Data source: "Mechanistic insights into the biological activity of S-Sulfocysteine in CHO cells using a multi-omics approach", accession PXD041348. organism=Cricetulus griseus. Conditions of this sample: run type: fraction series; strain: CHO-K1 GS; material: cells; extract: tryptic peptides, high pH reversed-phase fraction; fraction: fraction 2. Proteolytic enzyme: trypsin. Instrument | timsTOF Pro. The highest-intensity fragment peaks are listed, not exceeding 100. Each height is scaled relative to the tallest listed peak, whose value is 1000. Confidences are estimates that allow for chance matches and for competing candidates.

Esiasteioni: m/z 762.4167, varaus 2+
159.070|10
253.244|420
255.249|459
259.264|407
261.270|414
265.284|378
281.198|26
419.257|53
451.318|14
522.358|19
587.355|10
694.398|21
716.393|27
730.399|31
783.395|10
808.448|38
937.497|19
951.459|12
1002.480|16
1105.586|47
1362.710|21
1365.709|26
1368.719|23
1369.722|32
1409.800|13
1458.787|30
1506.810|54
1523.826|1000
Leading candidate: (tmtpro)-NPAENGDAK(tmtpro)
Match confidence: 90%
Alternative assignments: none found
Formula: C52[13C]14H108N14[15N]4O22
Calculated monoisotopic mass: 1522.8237 Da
Mass error: -3.2 ppm
Bonds covered: 6 of 8
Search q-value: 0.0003
Order not shown by the fragments: P2-A3, G6-D7
Assigned peaks:
| m/z | ion |
|---|---|
| 451.32 | y1 |
| 522.36 | y2 |
| 694.40 | y4 |
| 808.45 | y5 |
| 937.50 | y6 |
| 1105.59 | y8 |
| 419.26 | b1 |
| 587.36 | b3 |
| 716.39 | b4 |
| 1002.48 | b7 |
| 1523.83 | precursor |